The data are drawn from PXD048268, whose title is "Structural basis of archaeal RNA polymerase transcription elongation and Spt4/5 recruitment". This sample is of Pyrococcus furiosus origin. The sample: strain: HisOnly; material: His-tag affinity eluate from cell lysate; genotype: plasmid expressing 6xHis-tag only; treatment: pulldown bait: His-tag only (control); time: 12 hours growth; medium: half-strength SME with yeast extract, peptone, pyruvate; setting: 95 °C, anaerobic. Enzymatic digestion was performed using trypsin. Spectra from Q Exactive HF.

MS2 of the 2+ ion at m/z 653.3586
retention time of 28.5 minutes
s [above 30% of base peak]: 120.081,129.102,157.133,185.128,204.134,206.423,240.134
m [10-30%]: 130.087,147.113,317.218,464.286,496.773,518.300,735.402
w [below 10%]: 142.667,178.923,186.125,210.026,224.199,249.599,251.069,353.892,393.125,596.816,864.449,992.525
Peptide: LAEKEGVDFLGK
Chance of being right: 0.99
Elemental formula: C59H96N14O19
Calculated mass: 1304.6976 Da
Explained intensity: 65%
Bond coverage: 9 of 11
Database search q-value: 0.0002
From protein: Iron-sulfur cluster carrier protein (PF1145, Q8U1R0)
Position in protein: 234-245
Precursor neutral mass: 1304.703 Da
Residues the ladder does not order: G6-D8
Labelled peaks: 129.102 y(1)-H2O, 204.134 y(2), 185.128 b(2), 157.133 a(2), 120.081 immonium F, 147.113 y(1), 464.286 y(4), 130.087 y(1)-NH3, 317.218 y(3), 496.773 y(9)^2, 735.402 y(7), 864.449 y(8), 596.816 y(11)^2, 186.125 y(2)-H2O